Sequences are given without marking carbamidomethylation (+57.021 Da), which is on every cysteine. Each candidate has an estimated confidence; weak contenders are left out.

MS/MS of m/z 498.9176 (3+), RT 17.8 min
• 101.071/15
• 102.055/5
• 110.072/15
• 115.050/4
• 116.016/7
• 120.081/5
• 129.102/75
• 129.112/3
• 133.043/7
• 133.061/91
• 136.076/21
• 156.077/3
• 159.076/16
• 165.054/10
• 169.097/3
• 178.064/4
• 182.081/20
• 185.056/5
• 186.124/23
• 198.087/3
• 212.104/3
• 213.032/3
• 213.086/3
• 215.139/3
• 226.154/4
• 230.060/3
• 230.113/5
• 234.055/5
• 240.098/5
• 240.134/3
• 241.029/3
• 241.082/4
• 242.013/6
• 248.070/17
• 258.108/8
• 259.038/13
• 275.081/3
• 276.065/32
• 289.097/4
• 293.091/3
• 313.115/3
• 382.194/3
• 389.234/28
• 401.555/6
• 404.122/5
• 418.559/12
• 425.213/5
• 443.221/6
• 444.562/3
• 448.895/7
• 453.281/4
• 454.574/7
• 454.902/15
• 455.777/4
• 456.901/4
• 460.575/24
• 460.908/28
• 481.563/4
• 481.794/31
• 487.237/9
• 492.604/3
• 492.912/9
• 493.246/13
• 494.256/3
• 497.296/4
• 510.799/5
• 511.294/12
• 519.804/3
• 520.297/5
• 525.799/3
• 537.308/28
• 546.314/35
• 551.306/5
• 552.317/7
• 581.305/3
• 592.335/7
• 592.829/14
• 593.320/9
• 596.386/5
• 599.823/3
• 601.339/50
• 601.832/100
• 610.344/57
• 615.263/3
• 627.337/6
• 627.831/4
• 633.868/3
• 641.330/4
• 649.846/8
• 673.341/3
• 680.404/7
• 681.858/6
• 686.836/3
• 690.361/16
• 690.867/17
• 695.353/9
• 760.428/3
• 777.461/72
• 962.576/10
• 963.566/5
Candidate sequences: {"DCQEGKPKRTLY": "near certain, 99%"}
PTMs: only the fixed ones
Chemical formula: C63H103N19O21S
Error: +0.9 ppm
Intensity explained: 59%
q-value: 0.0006
Residues whose order the peaks leave open: R9-L11
What each peak is:
| m/z | ion |
|---|---|
| 101.071 | Q immonium |
| 102.055 | E immonium |
| 129.112 | R immonium |
| 133.043 | C(cam) immonium |
| 136.076 | Y immonium |
| 182.081 | y1 |
| 186.124 | internal GK |
| 215.139 | internal TL |
| 226.154 | internal KP |
| 230.113 | internal QE-CO |
| 240.098 | internal QE-H2O |
| 248.070 | a2 |
| 258.108 | internal QE |
| 276.065 | b2 |
| 289.097 | internal CQ |
| 389.234 | y6²⁺ |
| 404.122 | b3 |
| 443.221 | internal QEGK |
| 453.281 | y7²⁺ |
| 460.575 | y11³⁺ |
| 460.908 | y11³⁺ 13C |
| 481.794 | y8²⁺ |
| 492.912 | prec-H2O³⁺ |
| 493.246 | prec-NH3³⁺ |
| 537.308 | y9-H2O²⁺ |
| 546.314 | y9²⁺ |
| 552.317 | y4 |
| 596.386 | internal PKRTL |
| 601.339 | y10-H2O²⁺ |
| 601.832 | y10-NH3²⁺ |
| 610.344 | y10²⁺ |
| 680.404 | y5 |
| 690.361 | y11²⁺ |
| 690.867 | y11²⁺ 13C |
| 760.428 | y6-NH3 |
| 777.461 | y6 |
| 962.576 | y8 |

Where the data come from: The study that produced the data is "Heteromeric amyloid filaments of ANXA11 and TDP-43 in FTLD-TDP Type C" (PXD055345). The sample material stems from Homo sapiens. Sample details: material: prefrontal cortex, sarkosyl-insoluble filament extract; clinical group: FTLD-TDP type C; extract: sarkosyl-insoluble, chymotrypsin digest; fraction: 2. Proteins were digested with chymotrypsin. Note that the data were acquired on Q Exactive Plus with HCD fragmentation.